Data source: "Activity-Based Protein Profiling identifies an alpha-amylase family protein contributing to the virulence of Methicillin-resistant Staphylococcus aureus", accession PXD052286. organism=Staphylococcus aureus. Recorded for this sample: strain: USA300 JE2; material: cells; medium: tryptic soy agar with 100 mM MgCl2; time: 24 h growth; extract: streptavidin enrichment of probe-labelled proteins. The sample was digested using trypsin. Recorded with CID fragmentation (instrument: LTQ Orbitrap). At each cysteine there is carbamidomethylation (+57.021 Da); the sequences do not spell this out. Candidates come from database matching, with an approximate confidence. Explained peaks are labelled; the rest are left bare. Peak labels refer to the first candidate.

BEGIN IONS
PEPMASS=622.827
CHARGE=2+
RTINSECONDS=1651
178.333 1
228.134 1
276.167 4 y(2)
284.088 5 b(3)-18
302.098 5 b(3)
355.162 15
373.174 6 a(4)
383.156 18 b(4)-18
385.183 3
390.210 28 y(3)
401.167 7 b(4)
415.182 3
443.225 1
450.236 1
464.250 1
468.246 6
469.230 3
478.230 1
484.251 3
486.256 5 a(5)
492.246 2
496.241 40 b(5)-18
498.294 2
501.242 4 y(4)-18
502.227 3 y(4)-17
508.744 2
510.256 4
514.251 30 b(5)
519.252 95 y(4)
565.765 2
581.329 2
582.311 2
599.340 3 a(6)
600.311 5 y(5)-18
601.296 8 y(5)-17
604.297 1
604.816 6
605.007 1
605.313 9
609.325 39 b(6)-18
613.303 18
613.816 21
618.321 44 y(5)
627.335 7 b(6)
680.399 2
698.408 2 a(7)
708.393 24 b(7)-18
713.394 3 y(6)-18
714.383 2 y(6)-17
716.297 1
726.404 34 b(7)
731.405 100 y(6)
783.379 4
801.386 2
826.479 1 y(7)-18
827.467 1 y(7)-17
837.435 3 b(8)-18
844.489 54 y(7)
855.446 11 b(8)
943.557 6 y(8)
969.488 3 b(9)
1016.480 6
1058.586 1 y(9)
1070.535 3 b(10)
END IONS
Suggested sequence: EGDVLLVENTR
Confidence: 99%
Lower-ranked matches: none
Modified residues: none
Monoisotopic mass: 1243.6408 Da
Matched intensity: 82%
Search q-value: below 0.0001
Stretches of unproven order: E1-G2